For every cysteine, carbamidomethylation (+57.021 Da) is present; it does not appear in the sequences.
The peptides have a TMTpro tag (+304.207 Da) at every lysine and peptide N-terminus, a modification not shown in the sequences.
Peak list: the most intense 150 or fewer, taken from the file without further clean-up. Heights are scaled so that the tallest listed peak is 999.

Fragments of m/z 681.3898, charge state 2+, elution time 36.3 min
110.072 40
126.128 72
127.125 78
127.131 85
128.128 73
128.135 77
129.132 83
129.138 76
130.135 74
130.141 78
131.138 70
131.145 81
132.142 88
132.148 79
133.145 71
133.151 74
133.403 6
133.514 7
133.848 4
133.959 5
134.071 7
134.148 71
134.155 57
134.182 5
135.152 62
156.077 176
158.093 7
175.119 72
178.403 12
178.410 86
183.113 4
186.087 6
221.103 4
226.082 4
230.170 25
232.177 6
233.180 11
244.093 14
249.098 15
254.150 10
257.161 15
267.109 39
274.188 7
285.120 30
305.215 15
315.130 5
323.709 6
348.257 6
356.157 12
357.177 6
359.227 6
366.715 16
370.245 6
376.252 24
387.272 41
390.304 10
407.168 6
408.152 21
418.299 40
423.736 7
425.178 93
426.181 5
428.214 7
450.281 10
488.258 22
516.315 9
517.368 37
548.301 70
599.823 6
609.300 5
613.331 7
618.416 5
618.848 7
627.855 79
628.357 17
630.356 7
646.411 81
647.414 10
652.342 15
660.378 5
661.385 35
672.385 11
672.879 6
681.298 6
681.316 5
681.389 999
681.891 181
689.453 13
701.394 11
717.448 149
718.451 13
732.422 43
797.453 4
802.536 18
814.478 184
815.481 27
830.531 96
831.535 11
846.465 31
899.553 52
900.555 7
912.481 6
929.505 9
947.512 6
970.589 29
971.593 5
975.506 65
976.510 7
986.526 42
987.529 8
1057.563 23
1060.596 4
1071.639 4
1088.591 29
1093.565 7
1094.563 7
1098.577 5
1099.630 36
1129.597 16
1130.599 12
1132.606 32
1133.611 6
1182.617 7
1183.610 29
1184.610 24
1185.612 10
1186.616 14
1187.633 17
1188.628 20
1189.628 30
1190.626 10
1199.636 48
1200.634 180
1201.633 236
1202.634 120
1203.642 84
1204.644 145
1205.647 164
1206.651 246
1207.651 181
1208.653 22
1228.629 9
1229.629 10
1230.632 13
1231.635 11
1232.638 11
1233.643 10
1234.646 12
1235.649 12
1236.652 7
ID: AGDLANELVR (99%)
Backbone bonds with an ion: 9 of 9; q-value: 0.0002; Protein: Tensin-3 (TNS3, Q68CZ2); Residues: 1226-1235; Protein's organism: Homo sapiens; Measured neutral mass: 1360.765 Da; Order taken from the database: none
Matched peaks:
ion	m/z
reporter ion	126.128
reporter ion	127.125
reporter ion	127.131
reporter ion	128.128
reporter ion	128.135
reporter ion	129.132
reporter ion	129.138
reporter ion	130.135
reporter ion	130.141
reporter ion	131.138
reporter ion	131.145
reporter ion	132.142
reporter ion	132.148
reporter ion	133.145
reporter ion	133.151
reporter ion	134.148
reporter ion	134.155
reporter ion	135.152
y1-NH3	158.093
y1	175.119
y2-NH3	257.161
y2	274.188
intact tag	305.215
ANE internal	315.130
a1	348.257
NEL internal	357.177
y3-NH3	370.245
b1	376.252
y3	387.272
LANE internal	428.214
y4	516.315
b3	548.301
y5-NH3	613.331
y5	630.356
b4	661.385
precursor-H2O++	672.385
precursor++	681.389
precursor++ M+1	681.891
y6	701.394
b5	732.422
y7-NH3	797.453
y7	814.478
y7 M+1	815.481
b6	846.465
y8-NH3	912.481
y8	929.505
a7	947.512
b7	975.506
b7 M+1	976.510
y9	986.526
y9 M+1	987.529
a8	1060.596
b8	1088.591

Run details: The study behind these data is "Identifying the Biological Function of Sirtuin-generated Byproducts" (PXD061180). The specimen is from Homo sapiens. Recorded for this sample: strain: HCT116; material: cell lysate; extract: soluble fraction after 48-58 °C heat gradient; multiplexed treatments: water control, O-acetyl-ADP-ribose, ADP-ribose, nicotinamide, NAD, AMP (1 mM each). Proteins were cut into peptides with trypsin. Spectra were recorded on Orbitrap Fusion Lumos using HCD fragmentation.